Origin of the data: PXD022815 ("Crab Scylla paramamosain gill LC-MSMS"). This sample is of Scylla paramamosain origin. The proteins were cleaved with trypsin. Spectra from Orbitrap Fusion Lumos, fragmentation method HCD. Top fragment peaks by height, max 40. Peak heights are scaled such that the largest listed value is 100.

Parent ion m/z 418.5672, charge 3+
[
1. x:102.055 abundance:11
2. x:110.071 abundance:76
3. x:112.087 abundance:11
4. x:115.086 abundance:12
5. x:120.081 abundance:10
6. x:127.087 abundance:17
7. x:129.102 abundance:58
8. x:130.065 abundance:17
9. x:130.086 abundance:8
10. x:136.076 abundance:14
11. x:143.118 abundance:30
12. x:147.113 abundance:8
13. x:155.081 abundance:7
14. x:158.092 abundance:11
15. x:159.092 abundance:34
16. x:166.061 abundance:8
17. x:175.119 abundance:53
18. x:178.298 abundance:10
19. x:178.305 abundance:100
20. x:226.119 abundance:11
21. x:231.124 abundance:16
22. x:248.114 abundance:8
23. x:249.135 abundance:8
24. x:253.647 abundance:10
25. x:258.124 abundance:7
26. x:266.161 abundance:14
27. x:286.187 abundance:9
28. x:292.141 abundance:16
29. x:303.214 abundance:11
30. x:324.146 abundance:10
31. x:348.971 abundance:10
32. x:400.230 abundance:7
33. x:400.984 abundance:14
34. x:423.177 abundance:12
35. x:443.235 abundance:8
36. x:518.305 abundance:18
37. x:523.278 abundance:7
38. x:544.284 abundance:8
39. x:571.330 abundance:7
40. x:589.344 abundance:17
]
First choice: no confident match
Precursor neutral mass: 1252.680 Da